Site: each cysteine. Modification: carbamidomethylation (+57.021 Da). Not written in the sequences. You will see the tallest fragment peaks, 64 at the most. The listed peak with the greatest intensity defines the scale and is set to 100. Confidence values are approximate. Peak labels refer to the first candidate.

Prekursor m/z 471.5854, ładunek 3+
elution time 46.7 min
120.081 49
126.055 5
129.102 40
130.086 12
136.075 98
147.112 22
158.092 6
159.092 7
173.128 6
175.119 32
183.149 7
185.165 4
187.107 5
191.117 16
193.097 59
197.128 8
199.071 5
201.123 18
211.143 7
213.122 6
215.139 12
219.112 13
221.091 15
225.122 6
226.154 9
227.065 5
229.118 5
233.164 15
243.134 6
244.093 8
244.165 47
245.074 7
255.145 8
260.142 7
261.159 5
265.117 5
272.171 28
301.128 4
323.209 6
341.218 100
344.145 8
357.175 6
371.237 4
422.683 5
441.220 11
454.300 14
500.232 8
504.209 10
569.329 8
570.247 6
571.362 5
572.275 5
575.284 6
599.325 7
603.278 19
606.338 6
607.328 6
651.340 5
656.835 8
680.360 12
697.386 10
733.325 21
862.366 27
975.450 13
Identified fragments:
  147.112 y1 +K
  244.165 y2 +P
  341.218 y3 +P
  454.300 y4 +L
  569.329 y5 +D
  697.386 y6 +Q
  260.142 b2 +MK
  504.209 b4 +ED
  603.278 b5 +V
  129.102 y1-H2O
  130.086 y1-NH3
  226.154 y2-H2O
  323.209 y3-H2O
  680.360 y6-NH3
  244.093 b4-NH3(2+)
  575.284 a5
  344.145 internal EDV
  357.175 internal LQD
Hits:
1) MKEDVLQDLPPK	high, 99%
Formula: C62H105N15O20S | Intensity explained: 36% | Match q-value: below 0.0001 | Protein: B-TFIID TATA-box binding protein associated factor 1 (Btaf1, E9QAE3) | Position in protein: 1503-1514 | Organism: Mus musculus | Order taken from the database: M1-K2, E3-D4

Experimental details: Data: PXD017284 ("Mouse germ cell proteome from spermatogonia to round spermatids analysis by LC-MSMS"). Source organism: Mus musculus. The sample: material: male germ cells; time: round spermatids; fraction: fraction 1. For digestion, trypsin was used. Spectra from Q Exactive HF, fragmentation method HCD.